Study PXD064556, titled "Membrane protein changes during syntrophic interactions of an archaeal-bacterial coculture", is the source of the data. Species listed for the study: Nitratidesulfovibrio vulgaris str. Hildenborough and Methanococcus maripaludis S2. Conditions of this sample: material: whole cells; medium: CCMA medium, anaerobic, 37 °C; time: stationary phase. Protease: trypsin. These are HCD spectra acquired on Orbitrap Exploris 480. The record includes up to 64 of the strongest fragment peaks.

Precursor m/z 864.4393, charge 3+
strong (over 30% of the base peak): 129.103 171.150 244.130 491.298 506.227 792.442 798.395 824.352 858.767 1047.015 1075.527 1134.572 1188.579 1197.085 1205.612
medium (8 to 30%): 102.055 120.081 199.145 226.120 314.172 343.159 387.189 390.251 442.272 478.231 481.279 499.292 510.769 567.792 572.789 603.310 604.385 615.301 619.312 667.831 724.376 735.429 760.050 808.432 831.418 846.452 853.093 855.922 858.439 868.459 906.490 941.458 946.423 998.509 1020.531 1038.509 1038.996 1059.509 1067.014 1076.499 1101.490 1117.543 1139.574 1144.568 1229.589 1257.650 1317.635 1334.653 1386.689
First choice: VVDKGPNGTFELEANNNGMITSRK
Match confidence: 0.99
Modifications: none
Elemental formula: C109H179N33O38S
Error: +5.8 ppm
Matched intensity: 79%
Bond coverage: 18 of 23
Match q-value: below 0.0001
Observed mass: 2590.296 Da
Peak assignments: 102.055 [imm. E]; 120.081 [imm. F]; 129.103 [y1-H2O]; 171.150 [a2]; 199.145 [b2]; 244.130 [int. DK]; 314.172 [b3]; 390.251 [y3]; 442.272 [b4]; 481.279 [b5-H2O]; 491.298 [y4]; 499.292 [b5]; 510.769 [y9^2]; 567.792 [y10^2]; 572.789 [b11^2]; 603.310 [y11^2]; 604.385 [y5]; 667.831 [y12^2]; 724.376 [y13^2]; 735.429 [y6]; 760.050 [y21^3]; 792.442 [y7]; 798.395 [y22^3]; 831.418 [y23^3]; 858.439 [precursor-H2O^3]; 858.767 [precursor-NH3^3]; 868.459 [b9]; 906.490 [y8]; 941.458 [y17^2]; 998.509 [b10-NH3]; 1020.531 [y9]; 1038.509 [y19-NH3^2]; 1047.015 [y19^2]; 1067.014 [y20-NH3^2]; 1075.527 [y20^2]; 1117.543 [y10-NH3]; 1134.572 [y10]; 1139.574 [y21^2]; 1144.568 [b11]; 1188.579 [y11-NH3]; 1197.085 [y22^2]; 1205.612 [y11]; 1257.650 [b12]; 1317.635 [y12-NH3]; 1334.653 [y12]; 1386.689 [b13]